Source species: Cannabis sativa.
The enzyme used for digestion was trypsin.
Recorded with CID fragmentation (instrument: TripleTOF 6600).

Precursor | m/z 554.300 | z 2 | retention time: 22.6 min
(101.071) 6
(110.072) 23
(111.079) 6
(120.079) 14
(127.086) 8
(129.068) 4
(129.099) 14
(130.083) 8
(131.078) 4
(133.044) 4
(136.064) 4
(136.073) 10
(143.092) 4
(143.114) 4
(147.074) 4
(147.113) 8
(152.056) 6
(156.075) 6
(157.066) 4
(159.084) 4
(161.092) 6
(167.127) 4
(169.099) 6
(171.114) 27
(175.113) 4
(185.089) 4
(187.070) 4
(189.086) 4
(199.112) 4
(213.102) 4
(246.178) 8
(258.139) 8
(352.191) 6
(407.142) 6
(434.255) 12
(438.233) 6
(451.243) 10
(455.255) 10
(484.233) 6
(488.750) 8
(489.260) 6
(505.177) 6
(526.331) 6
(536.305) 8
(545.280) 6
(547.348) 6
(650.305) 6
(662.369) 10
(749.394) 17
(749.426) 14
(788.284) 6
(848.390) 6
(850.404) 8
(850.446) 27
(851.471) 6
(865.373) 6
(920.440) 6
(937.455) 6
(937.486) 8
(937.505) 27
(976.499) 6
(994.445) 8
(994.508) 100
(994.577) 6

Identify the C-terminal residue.
Residue: lysine (K).

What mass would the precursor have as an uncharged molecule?
The value is 1106.585 Da, the product of (m/z − 1.00728) and 2.

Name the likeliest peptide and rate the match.
IGSTSDLTSVK - secure

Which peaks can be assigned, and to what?
147.113	y1
161.092	int. ST-CO
171.114	b2
189.086	int. ST
246.178	y2
434.255	y4
488.750	y10-H2O^2+
547.348	y5
662.369	y6
749.394	y7
850.446	y8
920.440	y9-NH3
937.486	y9
976.499	y10-H2O
994.508	y10

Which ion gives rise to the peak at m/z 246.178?
m/z 246.178 is labelled y2, which refers to the last 2 residues (VK), charge 1+.